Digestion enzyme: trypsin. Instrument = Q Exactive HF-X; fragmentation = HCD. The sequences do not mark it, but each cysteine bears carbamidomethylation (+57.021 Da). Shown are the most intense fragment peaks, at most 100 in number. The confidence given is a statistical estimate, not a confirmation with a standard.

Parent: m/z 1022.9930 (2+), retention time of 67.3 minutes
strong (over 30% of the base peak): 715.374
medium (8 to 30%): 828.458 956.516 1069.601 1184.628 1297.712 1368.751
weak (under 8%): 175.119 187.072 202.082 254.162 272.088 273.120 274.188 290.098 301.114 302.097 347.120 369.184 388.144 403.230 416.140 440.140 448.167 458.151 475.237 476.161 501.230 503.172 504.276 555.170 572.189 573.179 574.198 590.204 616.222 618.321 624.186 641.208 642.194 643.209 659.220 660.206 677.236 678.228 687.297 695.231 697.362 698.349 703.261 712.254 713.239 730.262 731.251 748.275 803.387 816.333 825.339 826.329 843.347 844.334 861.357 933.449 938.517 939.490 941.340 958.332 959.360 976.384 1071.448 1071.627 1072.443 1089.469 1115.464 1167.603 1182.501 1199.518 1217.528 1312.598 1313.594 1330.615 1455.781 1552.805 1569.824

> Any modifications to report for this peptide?
Negative.

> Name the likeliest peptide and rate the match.
1) SSDGENSALDIQIPNTEVR (99%)

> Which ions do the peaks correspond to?
y1 (175.119), int(GE) (187.072), int(NS) (202.082), b3-18 (272.088), int(NSA) (273.120), y2 (274.188), b3 (290.098), int(GEN) (301.114), int(DGE) (302.097), b4 (347.120), int(GENS) (388.144), y3 (403.230), int(DGEN) (416.140), a5 (448.167), b5-18 (458.151), b5 (476.161), y4 (504.276), b6-17 (573.179), b6 (590.204), y5 (618.321), b7-18 (659.220), b7-17 (660.206), b7 (677.236), y6-18 (697.362), y6-17 (698.349), y6 (715.374), b8-18 (730.262), b8-17 (731.251), b8 (748.275), y7 (828.458), b9-18 (843.347), b9-17 (844.334), b9 (861.357), y8-17 (939.490), y8 (956.516), b10-17 (959.360), b10 (976.384), y9 (1069.601), b11-17 (1072.443), b11 (1089.469), y10-17 (1167.603), y10 (1184.628), b12-18 (1199.518), b12 (1217.528), y11 (1297.712), b13-18 (1312.598), b13-17 (1313.594), b13 (1330.615), y12 (1368.751), y13 (1455.781), y14-17 (1552.805), y14 (1569.824)

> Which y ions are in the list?
y1, y2, y3, y4, y5, y6, y7, y8, y9, y10, y11, y12, y13 and y14.

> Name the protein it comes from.
Sedoheptulose-bisphosphatase (SBP, D7FKR0), residues 335 to 353.

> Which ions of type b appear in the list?
b3, b4, b5, b6, b7, b8, b9, b10, b11, b12 and b13.

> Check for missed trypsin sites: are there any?
No, none.